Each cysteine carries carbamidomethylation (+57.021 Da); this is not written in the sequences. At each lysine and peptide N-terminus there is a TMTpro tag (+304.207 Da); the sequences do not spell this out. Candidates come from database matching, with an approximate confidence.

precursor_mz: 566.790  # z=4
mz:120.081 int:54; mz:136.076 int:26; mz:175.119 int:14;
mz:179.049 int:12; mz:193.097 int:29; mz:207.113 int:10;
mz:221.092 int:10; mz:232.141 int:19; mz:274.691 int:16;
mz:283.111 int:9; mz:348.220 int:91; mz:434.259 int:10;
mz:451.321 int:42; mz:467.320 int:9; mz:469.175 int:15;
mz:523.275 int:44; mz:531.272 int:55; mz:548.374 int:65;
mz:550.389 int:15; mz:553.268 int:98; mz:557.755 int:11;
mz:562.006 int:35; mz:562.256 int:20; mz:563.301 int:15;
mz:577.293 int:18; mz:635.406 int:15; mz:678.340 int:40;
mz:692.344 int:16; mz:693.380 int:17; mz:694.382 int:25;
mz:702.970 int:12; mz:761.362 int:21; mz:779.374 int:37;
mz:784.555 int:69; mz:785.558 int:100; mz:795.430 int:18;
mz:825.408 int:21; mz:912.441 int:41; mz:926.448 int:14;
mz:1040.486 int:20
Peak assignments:
y1 +K 451.321
y2 +P 548.374
y2^2 274.691
y3 +S 635.406
b1 +E 434.259
b2 +E 563.301
b3 +E 692.344
b4 +S 779.374
b5 +F 926.448
b6 +N 1040.486
b4-18 761.362
immonium F 120.081
Assignment: EEESFNIQNSM[+15.9949]SPK
Probability: 0.99
Modified residues: oxidation on M11; Elemental formula: C84[13C]14H156N20[15N]4O34S; Theoretical neutral mass: 2263.1288 Da; Share of listed intensity explained: 27%; Backbone bonds with an ion: 9 of 13; Protein match: Chondroitin sulfate proteoglycan 5 (Cspg5, Q71M36); Protein positions: 532-545

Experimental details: In terms of species, the sample is from Mus musculus. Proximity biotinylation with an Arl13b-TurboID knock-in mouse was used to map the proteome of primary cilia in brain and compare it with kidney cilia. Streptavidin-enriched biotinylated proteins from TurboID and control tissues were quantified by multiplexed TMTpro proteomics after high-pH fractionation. The proteins underwent trypsin digestion. The fragmentation method was HCD.